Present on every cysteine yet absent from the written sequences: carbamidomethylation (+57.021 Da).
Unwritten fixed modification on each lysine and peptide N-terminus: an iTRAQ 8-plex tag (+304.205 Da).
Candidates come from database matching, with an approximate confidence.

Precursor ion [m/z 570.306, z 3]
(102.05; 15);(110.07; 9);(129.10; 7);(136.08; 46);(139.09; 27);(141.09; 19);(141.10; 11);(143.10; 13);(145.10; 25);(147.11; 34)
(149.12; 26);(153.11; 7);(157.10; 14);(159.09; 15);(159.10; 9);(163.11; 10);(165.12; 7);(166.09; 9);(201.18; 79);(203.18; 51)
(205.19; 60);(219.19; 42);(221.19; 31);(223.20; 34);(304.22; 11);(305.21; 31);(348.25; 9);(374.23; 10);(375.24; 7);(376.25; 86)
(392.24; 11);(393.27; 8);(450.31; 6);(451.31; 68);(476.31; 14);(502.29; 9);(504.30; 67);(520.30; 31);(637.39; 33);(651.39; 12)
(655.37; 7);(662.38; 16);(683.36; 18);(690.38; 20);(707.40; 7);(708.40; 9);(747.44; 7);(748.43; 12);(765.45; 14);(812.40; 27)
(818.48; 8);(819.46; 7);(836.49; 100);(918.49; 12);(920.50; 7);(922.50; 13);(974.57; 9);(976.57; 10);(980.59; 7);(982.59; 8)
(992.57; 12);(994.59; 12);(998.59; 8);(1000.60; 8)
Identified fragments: y1 (451.31) | imm(Y) (136.08) | b2 (520.30) | intact tag (305.21) | b4 (812.40) | b3 (683.36) | imm(E) (102.05) | y3 (651.39) | b1 (392.24) | b2-H2O (502.29) | a3 (655.37)
Possible peptides: {"SQYEVM(ox)AEK": "98%"}
Monoisotopic mass: 1707.8963 Da
Cleavages seen: 6 of 8
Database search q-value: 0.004
Source protein: Keratin, type I cytoskeletal 19 (KRT19, A0A452FYB3)
Protein positions: 253-261
Organism: Capra hircus
Neutral mass: 1707.896 Da
Stretches of unproven order: V5-M6, A7-E8

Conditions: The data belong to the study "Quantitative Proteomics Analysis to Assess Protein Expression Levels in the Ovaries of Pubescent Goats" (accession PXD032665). The sample comes from Capra hircus. Experimental condition: strain: Anhui white goat; material: ovary; itraq mix: prepubertal and pubertal ovaries. Cleavage enzyme: trypsin. The spectra were recorded on Q Exactive HF.